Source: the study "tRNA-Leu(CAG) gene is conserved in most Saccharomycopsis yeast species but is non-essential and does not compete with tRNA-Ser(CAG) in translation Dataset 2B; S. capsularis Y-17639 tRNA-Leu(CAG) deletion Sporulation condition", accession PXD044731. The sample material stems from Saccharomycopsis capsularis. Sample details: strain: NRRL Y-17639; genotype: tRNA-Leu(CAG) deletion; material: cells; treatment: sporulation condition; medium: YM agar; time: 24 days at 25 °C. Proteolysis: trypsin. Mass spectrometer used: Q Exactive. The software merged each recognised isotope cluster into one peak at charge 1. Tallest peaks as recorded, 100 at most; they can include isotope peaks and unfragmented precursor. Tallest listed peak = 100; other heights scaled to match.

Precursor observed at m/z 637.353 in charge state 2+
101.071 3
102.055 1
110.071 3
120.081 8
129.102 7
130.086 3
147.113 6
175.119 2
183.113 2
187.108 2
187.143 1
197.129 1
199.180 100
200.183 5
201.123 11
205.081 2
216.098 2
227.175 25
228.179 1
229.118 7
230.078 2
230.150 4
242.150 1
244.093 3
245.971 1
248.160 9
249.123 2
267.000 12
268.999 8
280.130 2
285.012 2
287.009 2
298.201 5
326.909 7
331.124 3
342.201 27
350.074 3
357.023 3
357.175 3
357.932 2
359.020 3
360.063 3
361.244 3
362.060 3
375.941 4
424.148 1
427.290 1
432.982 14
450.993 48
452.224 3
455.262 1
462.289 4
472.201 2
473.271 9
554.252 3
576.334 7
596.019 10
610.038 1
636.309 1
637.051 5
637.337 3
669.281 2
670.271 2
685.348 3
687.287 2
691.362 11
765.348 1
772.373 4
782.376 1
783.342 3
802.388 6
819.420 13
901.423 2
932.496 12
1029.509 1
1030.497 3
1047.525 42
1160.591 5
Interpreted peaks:
m/z 147.113: y1
m/z 248.160: y2
m/z 361.244: y3
m/z 462.289: y4
m/z 576.334: y5
m/z 691.362: y6
m/z 819.420: y7
m/z 932.496: y8
m/z 1047.525: y9
m/z 227.175: b2
m/z 342.201: b3
m/z 129.102: y1-H2O
m/z 130.086: y1-NH3
m/z 230.150: y2-H2O
m/z 802.388: y7-NH3
m/z 1029.509: y9-H2O
m/z 1030.497: y9-NH3
m/z 199.180: a2
m/z 201.123: internal-ID-CO
m/z 216.098: internal-NT
m/z 229.118: internal-ID
m/z 230.078: internal-DN
m/z 242.150: internal-LQ
m/z 244.093: internal-QD
m/z 331.124: internal-DNT
m/z 357.175: internal-DLQ
m/z 472.201: internal-DLQD
m/z 101.071: immonium Q
m/z 200.183: a2 isotope
m/z 228.179: b2 isotope
Sequence: IIDLQDNTITK - 99%
Chemical formula: C55H96N14O20
Calculated mass: 1272.6925 Da
Matched intensity: 61%
Bond coverage: 9 of 10
Neutral mass: 1272.691 Da
Order not shown by the fragments: none